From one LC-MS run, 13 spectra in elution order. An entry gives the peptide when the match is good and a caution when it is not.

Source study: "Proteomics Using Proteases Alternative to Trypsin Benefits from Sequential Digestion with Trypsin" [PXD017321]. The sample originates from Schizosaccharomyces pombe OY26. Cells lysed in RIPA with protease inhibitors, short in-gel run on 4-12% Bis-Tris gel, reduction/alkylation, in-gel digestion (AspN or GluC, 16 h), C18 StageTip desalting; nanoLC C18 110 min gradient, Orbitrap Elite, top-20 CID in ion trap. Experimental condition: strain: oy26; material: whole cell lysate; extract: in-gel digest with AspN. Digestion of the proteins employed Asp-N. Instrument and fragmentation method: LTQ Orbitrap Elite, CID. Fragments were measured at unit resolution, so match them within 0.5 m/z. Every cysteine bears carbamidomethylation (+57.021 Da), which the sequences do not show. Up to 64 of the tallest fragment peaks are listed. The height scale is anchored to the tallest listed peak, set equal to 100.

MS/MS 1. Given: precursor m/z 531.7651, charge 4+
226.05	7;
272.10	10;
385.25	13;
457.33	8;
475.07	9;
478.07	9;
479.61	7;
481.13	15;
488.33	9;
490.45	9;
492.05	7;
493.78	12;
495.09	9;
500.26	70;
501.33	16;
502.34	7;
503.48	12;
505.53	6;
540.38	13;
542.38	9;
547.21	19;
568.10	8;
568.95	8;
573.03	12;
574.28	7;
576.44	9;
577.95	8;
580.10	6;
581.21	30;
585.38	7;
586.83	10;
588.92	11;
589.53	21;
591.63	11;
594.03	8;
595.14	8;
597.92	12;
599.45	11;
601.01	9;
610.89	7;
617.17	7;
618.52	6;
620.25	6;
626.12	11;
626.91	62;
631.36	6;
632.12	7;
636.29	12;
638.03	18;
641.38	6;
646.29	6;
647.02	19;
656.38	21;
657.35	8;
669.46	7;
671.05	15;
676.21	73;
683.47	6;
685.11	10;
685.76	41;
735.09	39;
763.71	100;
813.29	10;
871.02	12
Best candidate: DAFGTAHRAHSSMVGVDLPR, 99%
Bond coverage: 9 of 19; Protein match: Phosphoglycerate kinase (pgk1, O60101)
Interpreted peaks:
763.71  b15²⁺
676.21  b13-H2O²⁺
500.26  y4
685.76  b13²⁺
735.09  b14²⁺
656.38  y6
501.33  y4 isotope
385.25  y3
597.92  y17³⁺
599.45  y5 or y11²⁺
813.29  b16²⁺
272.10  y2
490.45  b14³⁺
576.44  b11²⁺
657.35  y6 isotope
492.05  b5

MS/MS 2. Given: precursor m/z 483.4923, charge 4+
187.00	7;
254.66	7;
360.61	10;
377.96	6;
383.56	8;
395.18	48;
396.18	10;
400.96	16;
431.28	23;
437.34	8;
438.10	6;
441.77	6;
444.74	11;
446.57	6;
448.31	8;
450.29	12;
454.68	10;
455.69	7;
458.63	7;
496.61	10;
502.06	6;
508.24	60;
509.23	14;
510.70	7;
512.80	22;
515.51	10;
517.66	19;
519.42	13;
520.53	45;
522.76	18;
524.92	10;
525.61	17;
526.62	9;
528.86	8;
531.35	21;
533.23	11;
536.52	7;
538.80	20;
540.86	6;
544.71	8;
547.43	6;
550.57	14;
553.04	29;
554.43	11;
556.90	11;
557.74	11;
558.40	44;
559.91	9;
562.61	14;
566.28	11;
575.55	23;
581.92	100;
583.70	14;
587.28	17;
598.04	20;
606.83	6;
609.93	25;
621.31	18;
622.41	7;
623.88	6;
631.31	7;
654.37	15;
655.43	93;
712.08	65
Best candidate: DPRTGRYMATCLLYRG picked at isotope +1, 90%
Bond coverage: 5 of 15; Protein match: Tubulin alpha-1 chain (nda2, P04688)
Interpreted peaks:
655.43  b11²⁺
712.08  b12²⁺
508.24  y4
395.18  y3
575.55  b10²⁺
621.31  y5
396.18  y3 isotope
524.92  b9²⁺
622.41  y5 isotope
254.66  y4²⁺
441.77  y7²⁺

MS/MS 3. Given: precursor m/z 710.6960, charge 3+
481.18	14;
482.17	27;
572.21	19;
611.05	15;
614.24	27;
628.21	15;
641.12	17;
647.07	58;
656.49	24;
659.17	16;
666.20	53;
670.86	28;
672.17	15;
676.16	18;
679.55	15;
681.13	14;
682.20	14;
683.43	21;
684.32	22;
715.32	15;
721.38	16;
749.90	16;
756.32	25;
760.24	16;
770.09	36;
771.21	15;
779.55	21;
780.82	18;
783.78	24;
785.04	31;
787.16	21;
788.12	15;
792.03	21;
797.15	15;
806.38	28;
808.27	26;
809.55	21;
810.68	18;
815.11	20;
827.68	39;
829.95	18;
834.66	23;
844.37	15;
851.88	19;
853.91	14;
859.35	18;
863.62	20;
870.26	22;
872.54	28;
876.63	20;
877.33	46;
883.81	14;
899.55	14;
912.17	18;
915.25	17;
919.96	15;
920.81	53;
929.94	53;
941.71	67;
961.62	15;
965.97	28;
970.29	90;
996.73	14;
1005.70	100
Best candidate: DGVNDAPSLKKADTGIAVEGAT picked at isotope +1, 98%
Bond coverage: 12 of 21; Protein match: Plasma membrane ATPase 1 (pma1, P09627)
Interpreted peaks:
1005.70  b21²⁺
970.29  b20²⁺
941.71  b19²⁺
929.94  y19²⁺
877.33  b18²⁺
827.68  b17²⁺
872.54  y18²⁺
756.32  b8
656.49  b13²⁺
792.03  b16²⁺
779.55  y16²⁺
815.11  y17²⁺
572.21  b6

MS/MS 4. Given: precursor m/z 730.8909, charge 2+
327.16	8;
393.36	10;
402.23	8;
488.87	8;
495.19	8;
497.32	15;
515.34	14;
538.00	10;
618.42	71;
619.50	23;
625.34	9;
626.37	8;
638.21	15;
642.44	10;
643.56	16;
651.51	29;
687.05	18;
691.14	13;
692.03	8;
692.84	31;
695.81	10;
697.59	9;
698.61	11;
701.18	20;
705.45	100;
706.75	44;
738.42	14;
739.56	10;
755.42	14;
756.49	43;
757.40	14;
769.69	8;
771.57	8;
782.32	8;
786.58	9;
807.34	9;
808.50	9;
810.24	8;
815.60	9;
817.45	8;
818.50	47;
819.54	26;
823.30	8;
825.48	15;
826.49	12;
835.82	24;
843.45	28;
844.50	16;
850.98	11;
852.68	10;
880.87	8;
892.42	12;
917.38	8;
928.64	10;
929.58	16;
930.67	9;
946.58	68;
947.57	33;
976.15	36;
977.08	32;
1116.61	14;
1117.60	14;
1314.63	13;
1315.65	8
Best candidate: DASAGIQLSPQFVK, 99%
Bond coverage: 9 of 13
Interpreted peaks:
705.45  y6
618.42  y5
946.58  y8
818.50  y7
756.49  b8
947.57  y8 isotope
843.45  b9
819.54  y7 isotope
619.50  y5 isotope
929.58  y8-NH3
844.50  b9 isotope
497.32  b6-H2O
825.48  b9-H2O
638.21  y12²⁺
738.42  b8-H2O
515.34  b6
757.40  b8 isotope
1116.61  y10
1314.63  b13
393.36  y3
625.34  b7-H2O
930.67  y8-NH3 isotope
1315.65  b13 isotope
402.23  b5
327.16  b4-H2O

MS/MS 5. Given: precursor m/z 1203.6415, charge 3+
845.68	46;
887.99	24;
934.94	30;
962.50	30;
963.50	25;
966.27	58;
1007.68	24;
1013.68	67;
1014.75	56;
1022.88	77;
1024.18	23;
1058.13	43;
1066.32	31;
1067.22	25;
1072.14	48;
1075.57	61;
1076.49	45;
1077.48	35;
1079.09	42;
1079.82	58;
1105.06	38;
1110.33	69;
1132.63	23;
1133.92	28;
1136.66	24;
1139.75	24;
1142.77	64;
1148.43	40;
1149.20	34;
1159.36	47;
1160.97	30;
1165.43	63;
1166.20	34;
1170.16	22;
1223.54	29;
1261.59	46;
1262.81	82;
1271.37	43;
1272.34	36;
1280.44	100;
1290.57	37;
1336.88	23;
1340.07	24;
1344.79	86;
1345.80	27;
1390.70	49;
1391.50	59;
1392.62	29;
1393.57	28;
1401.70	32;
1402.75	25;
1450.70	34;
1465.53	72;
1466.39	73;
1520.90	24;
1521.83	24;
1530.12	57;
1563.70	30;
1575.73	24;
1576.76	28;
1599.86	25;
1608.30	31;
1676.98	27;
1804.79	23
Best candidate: DVIHIREVLGEEGKNIKIICKIENQQGVNNF picked at isotope +2, 75%; or DVIHIREVLGEEGKN(deam)IKIICKIENQQGVNNF picked at isotope +1, 20%
The 1 Da shift has two readings: isotope or deamidation.
Protein match: Pyruvate kinase (pyk1, Q10208)
Interpreted peaks (top candidate):
1022.88  b18²⁺
1465.53  b25²⁺
1075.57  b9
966.27  b17²⁺
1390.70  b12
1159.36  b20²⁺
845.68  b15²⁺
1261.59  b11
1076.49  b9 isotope
1079.09  b19²⁺
1290.57  y11
1450.70  y12
1401.70  b24²⁺
962.50  b8
1563.70  y13
1223.54  b21²⁺
1576.76  b14 isotope
1676.98  y14
1575.73  b14
1007.68  y17-H2O²⁺
1132.63  b10
1804.79  y15

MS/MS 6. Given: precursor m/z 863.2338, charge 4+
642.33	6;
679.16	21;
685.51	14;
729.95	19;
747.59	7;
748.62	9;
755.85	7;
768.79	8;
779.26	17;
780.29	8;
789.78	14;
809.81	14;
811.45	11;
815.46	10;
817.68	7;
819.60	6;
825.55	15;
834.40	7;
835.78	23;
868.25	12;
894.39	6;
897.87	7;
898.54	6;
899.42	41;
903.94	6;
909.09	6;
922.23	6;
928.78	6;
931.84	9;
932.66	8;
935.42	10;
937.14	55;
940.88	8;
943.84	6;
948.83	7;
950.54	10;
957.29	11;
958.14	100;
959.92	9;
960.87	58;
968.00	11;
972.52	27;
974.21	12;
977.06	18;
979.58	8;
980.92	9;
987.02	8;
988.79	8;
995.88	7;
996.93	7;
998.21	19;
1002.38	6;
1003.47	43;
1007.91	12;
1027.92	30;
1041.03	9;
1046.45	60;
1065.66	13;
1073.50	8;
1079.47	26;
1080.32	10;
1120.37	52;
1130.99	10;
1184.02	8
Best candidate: DVVEQAISAGLKPKVPFLVTPGSEQ(deam)IRATIER, 75%
Interpreted peaks:
958.14  y17²⁺
1046.45  y29³⁺
960.87  y27³⁺
937.14  y26³⁺
1120.37  y20²⁺
1003.47  y28³⁺
899.42  y25³⁺
1079.47  y30³⁺
729.95  y13²⁺
1007.91  y18²⁺
642.33  b6

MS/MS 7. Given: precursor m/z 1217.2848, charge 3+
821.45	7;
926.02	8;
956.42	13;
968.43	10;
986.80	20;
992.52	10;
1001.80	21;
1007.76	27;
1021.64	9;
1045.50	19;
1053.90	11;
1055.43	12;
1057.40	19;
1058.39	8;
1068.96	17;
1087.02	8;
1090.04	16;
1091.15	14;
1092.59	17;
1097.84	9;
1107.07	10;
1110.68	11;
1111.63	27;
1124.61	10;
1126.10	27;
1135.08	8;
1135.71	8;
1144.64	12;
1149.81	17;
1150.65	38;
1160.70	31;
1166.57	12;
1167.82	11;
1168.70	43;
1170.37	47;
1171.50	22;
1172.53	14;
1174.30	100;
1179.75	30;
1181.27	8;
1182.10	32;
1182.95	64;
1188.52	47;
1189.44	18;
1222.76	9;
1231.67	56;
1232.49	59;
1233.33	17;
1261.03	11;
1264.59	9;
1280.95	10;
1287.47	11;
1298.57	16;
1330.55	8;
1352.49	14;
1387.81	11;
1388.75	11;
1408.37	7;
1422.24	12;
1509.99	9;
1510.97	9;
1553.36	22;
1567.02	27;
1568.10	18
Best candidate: DSRGNPTVEVDLTTETGIHRAIVPSGASTGIWEAL, 90%
Bond coverage: 9 of 34; Protein match: Enolase 1-1 (eno101, P40370)
Interpreted peaks:
1231.67  b23²⁺
1170.37  b11
1188.52  y12
1182.10  b22²⁺
1567.02  b31²⁺
1171.50  b11 isotope
1189.44  y12 isotope
1090.04  b20²⁺
1298.57  y25²⁺
1352.49  b26²⁺
956.42  b9
1055.43  b10
1287.47  y13
1387.81  b27²⁺

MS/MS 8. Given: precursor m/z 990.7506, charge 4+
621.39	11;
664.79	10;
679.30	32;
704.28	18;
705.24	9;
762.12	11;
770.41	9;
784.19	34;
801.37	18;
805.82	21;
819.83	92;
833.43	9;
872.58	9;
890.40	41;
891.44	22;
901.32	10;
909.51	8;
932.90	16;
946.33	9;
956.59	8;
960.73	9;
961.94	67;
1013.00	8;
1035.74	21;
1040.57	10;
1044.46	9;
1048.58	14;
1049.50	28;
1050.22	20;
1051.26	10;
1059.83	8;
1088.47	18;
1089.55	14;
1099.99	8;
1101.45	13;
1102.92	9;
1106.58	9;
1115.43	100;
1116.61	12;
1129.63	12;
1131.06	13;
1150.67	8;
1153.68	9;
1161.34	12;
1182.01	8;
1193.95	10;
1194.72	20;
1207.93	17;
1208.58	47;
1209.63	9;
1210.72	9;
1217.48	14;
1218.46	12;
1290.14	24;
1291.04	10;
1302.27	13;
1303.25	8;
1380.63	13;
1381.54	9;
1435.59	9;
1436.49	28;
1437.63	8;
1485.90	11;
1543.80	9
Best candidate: DRSSLRVLGSVGEPIAPESFMWYYEVVGEKRCAVA picked at isotope +2, 90%
Bond coverage: 13 of 34; Protein match: Probable acetyl-coenzyme A synthetase (SPCC191.02c, P78773)
Interpreted peaks:
1115.43  b21²⁺
819.83  b16²⁺
1208.58  b22²⁺
890.40  y8
784.19  b15²⁺
679.30  b13²⁺
1049.50  b20²⁺
891.44  y8 isotope
1088.47  y10
704.28  y6
932.90  b18²⁺
1217.48  y11
1089.55  y10 isotope
1380.63  y12
1218.46  y11 isotope
1040.57  b20-H2O²⁺
1381.54  y12 isotope
705.24  y6 isotope
833.43  y7
1543.80  y13

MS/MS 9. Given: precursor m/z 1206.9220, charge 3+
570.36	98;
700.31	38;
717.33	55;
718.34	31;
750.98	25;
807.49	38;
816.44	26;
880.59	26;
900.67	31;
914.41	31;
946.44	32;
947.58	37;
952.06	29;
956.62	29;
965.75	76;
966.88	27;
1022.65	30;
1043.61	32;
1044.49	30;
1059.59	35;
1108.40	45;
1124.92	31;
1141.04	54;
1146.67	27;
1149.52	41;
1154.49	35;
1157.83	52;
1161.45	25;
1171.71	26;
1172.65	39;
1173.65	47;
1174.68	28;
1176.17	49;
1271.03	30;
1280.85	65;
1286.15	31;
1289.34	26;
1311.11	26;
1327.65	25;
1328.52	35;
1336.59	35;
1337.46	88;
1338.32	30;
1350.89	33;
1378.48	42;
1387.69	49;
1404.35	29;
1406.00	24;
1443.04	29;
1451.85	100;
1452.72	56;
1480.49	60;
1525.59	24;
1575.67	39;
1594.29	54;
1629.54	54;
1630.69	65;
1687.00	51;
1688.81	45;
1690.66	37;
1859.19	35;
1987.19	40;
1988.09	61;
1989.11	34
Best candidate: DRQAVKSEEESASTIGAGILGN(deam)TLMLTQGPMANNN, 25%; or DRQ(deam)AVKSEEESASTIGAGILGNTLMLTQGPMANNN, 20%; or DR(cit)QAVKSEEESASTIGAGILGNTLMLTQGPMANNN, 15%
The site of the modification is ambiguous.
Interpreted peaks (top candidate):
1451.85  b28²⁺
570.36  b5
1337.46  b26²⁺
965.75  b19²⁺
1280.85  b25²⁺
1988.09  y20
1480.49  b29²⁺
717.33  y7
1594.29  b31²⁺
1687.00  b33²⁺
1387.69  b27²⁺ or y13-NH3
1108.40  b22²⁺
1688.81  b16
1172.65  b10
1059.59  y10
1989.11  y20 isotope
1043.61  b9
946.44  y9
718.34  y7 isotope
914.41  b8
956.62  b19-H2O²⁺
1443.04  b28-H2O²⁺
880.59  b17²⁺
816.44  b15²⁺
1171.71  y24-H2O²⁺
750.98  b14-H2O²⁺
1525.59  y30²⁺

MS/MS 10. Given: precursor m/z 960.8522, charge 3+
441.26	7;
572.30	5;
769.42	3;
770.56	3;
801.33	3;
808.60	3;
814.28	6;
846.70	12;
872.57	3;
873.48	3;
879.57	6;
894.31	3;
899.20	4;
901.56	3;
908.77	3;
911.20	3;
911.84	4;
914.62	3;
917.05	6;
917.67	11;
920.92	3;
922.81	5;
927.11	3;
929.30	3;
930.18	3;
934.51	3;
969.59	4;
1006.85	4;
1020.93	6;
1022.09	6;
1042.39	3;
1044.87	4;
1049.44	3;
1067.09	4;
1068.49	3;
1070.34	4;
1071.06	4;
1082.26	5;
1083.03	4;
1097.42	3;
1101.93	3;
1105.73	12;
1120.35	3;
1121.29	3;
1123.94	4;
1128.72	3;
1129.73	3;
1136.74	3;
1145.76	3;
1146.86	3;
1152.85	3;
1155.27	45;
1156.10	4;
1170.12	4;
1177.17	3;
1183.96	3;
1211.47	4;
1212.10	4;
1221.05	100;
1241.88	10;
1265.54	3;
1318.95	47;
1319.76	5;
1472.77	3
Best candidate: DLAVNGSSIKGQN(deam)GEPALKSEIVMPVLL, 50%
Interpreted peaks:
1221.05  b24²⁺
1318.95  b26²⁺
1155.27  b23²⁺
1105.73  b22²⁺
846.70  b25³⁺
1241.88  y24²⁺ or y11
441.26  y4
572.30  y5
1128.72  y10
1042.39  b11

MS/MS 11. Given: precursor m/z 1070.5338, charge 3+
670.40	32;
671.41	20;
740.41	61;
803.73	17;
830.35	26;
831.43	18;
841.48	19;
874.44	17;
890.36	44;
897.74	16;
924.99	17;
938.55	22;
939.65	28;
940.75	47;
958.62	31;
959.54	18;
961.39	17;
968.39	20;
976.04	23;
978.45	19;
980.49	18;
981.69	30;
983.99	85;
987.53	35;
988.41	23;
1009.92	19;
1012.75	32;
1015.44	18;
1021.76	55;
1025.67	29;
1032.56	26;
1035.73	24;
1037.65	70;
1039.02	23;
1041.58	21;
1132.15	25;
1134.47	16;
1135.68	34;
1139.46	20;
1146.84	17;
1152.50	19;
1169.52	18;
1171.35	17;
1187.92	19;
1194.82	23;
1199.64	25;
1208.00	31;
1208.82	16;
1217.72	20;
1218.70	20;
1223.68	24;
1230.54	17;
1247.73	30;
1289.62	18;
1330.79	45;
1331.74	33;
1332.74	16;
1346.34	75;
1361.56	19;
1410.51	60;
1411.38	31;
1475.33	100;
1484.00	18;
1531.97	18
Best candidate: DKVFRQAITSAGSGCQAALLAMHYLEELE picked at isotope +1, 40%; or DKVFRQAITSAGSGCQ(deam)AALLAMHYLEELE, 40%; or DKVFRQ(deam)AITSAGSGCQAALLAMHYLEELE, 10%
The 1 Da shift has two readings: isotope or deamidation.
Protein match: Thioredoxin reductase (trr1, Q92375)
Interpreted peaks (top candidate):
1410.51  b26²⁺
940.75  b26³⁺
1208.00  b23²⁺
958.62  b8
1247.73  y10
981.69  b19²⁺
1199.64  b11-H2O
1041.58  b9-H2O
1139.46  b22²⁺
968.39  y17²⁺
1217.72  b11
1361.56  b13
1289.62  b24²⁺
959.54  b8 isotope
1134.47  y9
897.74  b25³⁺

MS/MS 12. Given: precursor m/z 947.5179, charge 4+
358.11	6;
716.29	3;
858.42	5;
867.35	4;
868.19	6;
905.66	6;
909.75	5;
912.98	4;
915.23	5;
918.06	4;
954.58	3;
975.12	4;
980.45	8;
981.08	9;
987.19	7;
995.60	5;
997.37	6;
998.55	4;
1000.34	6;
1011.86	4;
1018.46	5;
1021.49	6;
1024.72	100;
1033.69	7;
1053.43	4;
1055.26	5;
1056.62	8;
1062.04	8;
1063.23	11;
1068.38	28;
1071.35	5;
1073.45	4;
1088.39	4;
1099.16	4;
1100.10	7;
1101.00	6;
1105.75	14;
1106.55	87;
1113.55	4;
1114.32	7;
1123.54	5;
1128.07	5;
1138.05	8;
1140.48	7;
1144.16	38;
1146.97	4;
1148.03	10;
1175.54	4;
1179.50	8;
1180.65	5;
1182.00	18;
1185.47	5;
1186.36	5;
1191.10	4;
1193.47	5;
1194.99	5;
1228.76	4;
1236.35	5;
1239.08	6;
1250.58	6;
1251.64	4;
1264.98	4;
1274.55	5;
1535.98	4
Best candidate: DELINMPIGSLSGGWKMKLALTRAMFKNPDILLL picked at isotope +1, 85%
Bond coverage: 3 of 33; Protein match: Elongation factor 3 (tef3, O94489)
Interpreted peaks:
1024.72  y28³⁺
1068.38  y29³⁺
1128.07  b21²⁺
1535.98  y28²⁺
716.29  b6

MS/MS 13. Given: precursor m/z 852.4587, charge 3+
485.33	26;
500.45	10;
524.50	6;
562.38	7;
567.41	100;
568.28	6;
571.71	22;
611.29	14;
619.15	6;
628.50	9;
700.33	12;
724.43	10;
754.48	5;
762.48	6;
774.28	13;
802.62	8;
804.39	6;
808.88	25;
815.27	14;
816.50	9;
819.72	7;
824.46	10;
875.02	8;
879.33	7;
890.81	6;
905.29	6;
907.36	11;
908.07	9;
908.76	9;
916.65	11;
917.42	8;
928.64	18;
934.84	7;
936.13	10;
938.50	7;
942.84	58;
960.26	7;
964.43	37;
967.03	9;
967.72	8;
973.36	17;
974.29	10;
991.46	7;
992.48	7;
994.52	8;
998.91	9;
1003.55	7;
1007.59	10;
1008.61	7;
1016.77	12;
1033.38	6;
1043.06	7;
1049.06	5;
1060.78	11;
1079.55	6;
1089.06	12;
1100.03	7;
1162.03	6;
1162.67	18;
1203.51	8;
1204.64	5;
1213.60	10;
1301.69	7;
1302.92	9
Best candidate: (ac)-DRSVKDLATILYETALLSSGFTL, 70%
Interpreted peaks:
973.36  b17²⁺
611.29  y6
774.28  b13²⁺
1089.06  b20²⁺
1016.77  b18²⁺
916.65  b16²⁺
724.43  y7
1007.59  b18-H2O²⁺
824.46  b14²⁺
500.45  b4
1301.69  y12
524.50  y5